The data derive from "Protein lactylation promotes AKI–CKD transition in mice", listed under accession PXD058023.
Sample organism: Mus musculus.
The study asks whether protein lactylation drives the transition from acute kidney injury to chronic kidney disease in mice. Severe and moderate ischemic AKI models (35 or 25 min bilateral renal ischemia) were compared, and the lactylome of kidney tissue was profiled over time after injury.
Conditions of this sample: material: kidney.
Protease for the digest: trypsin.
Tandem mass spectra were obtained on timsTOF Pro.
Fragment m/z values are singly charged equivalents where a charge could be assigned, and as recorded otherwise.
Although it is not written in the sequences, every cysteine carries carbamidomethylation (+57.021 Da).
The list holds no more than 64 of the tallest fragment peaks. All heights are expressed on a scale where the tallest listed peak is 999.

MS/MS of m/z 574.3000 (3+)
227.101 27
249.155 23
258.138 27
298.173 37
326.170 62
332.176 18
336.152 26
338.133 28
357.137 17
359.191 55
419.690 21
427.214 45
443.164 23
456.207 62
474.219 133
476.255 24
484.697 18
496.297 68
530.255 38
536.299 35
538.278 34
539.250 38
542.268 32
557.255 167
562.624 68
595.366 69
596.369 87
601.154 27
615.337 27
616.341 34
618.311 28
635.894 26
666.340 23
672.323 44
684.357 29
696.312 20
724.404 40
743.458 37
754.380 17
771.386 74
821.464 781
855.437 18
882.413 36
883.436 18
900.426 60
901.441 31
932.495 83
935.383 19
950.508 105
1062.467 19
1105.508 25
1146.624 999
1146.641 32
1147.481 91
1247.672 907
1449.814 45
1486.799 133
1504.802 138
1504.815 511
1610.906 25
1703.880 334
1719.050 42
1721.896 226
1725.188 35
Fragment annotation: {"496.297": "y4", "595.366": "y5", "724.404": "y6", "821.464": "y7", "950.508": "y8", "1146.624": "y10", "1247.672": "y11", "1504.815": "y13", "474.219": "b4", "672.323": "b6", "771.386": "b7", "900.426": "b8", "932.495": "y8-H2O", "615.337": "y11-H2O 2+", "1486.799": "y13-H2O", "456.207": "b4-H2O", "557.255": "b5-H2O", "882.413": "b8-H2O", "227.101": "internal EP", "298.173": "internal TPV", "326.170": "internal PVE", "359.191": "internal TGK(lac)"}
What it could be:
1) DTGK(lac)TPVEPEVAIHR	likely
Observed mass: 1719.878 Da